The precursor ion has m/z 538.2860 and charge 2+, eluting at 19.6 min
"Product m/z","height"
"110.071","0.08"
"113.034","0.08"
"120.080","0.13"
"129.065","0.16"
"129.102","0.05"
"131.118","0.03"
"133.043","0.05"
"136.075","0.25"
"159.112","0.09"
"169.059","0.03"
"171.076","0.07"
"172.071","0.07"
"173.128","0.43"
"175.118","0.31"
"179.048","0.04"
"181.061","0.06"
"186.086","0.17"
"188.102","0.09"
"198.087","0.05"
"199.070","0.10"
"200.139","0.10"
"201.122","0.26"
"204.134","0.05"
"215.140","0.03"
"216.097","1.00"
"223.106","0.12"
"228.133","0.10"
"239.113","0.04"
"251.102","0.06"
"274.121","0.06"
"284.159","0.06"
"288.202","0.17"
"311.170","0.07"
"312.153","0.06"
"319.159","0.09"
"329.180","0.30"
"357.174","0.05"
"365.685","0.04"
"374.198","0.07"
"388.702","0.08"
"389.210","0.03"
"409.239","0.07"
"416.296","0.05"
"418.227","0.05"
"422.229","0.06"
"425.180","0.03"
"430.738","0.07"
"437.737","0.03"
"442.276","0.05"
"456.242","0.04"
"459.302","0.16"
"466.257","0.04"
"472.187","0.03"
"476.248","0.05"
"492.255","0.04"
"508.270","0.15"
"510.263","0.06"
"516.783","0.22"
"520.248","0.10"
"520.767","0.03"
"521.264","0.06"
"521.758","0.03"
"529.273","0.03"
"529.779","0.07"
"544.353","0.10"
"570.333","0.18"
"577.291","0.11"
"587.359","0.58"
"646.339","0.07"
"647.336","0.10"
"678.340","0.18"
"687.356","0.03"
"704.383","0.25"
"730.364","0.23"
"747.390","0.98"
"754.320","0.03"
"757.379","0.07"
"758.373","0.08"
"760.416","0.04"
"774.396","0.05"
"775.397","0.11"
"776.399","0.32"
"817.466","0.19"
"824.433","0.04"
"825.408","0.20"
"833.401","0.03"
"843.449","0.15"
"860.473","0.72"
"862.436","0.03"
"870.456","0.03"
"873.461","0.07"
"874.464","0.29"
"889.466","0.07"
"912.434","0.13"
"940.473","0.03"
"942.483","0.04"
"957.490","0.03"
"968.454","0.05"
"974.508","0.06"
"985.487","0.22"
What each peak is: 175.12 [y1 +R], 288.20 [y2 +I], 459.30 [y3 +K[Carbamyl]], 587.36 [y4 +Q], 747.39 [y5 +C[Carbamidomethyl]], 374.20 [y5^2], 860.47 [y6 +L], 430.74 [y6^2], 974.51 [y7 +N], 216.10 [b2 +TN], 329.18 [b3 +L], 442.28 [y3-NH3], 570.33 [y4-NH3], 730.36 [y5-NH3], 365.69 [y5-NH3^2], 843.45 [y6-NH3], 422.23 [y6-NH3^2], 957.49 [y7-NH3], 198.09 [b2-H2O], 199.07 [b2-NH3], 311.17 [b3-H2O], 312.15 [b3-NH3], 472.19 [b4-NH3], 188.10 [a2], 200.14 [internal NL-CO], 228.13 [internal NL], 274.12 [internal LC[Carbamidomethyl]], 133.04 [imm. C(cam)]
Peptide: TNLC[Carbamidomethyl]QK[Carbamyl]IR
Confidence in the match: strong
Lower-ranked matches: none found
Calculated monoisotopic mass: 1074.5604 Da | Precursor mass error: -2.8 ppm | Explained intensity: 46% | Bonds covered: 7 of 7 | From protein: Alcohol dehydrogenase class-3 (ADH5, P11766) | Location: 108-115 | Species: Homo sapiens | Neutral mass: 1074.557 Da | Stretches of unproven order: none

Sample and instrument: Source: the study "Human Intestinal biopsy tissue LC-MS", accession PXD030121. The sample comes from Homo sapiens. Sample conditions: material: colon biopsy tissue; clinical group: severe ulcerative colitis; treatment: none (no infliximab history). The protease used was trypsin. Instrument: Orbitrap Exploris 480 (fragmentation by HCD).